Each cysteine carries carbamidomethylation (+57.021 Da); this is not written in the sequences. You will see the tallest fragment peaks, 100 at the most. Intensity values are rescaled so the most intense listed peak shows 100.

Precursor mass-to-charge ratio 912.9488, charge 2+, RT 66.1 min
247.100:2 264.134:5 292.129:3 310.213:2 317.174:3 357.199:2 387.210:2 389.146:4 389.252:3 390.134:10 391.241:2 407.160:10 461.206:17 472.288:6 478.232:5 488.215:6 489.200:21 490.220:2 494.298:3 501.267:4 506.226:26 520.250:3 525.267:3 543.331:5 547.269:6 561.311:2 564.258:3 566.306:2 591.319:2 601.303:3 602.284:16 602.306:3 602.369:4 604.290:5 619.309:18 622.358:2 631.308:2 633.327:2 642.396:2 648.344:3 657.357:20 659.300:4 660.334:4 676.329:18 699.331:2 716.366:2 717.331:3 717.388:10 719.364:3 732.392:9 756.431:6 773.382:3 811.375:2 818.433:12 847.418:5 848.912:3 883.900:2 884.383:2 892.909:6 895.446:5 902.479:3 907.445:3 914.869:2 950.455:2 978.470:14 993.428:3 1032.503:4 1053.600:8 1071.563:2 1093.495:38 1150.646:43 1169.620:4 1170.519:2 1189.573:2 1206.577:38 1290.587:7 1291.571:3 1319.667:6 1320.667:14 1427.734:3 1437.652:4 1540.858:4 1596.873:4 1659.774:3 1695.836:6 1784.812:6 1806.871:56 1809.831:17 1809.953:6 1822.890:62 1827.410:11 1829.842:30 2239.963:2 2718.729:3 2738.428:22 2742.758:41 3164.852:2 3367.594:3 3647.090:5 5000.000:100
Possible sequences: {"QYDVILDCTDNVITR": "99%"}
Modified residues: only the fixed ones; Calculated mass: 1823.8724 Da; Error: +5.9 ppm; Matched intensity: 29%; Backbone bonds with an ion: 11 of 14; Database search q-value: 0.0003; Precursor neutral mass: 1823.883 Da
Matched peaks: {"264.134": "a2", "292.129": "b2", "389.146": "b3-18", "389.252": "y3", "390.134": "b3-17", "407.160": "b3", "478.232": "a4", "488.215": "b4-18", "489.200": "b4-17", "506.226": "b4", "601.303": "b5-18", "602.284": "b5-17", "602.369": "y5", "619.309": "b5", "660.334": "y11^2+", "717.388": "y6", "732.392": "b6", "818.433": "y7", "847.418": "b7", "848.912": "y14^2+", "978.470": "y8", "1093.495": "y9", "1206.577": "y10", "1319.667": "y11"}

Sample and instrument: The sample was obtained from Adineta vaga. Digestion was done with trypsin. The instrument used was timsTOF Pro.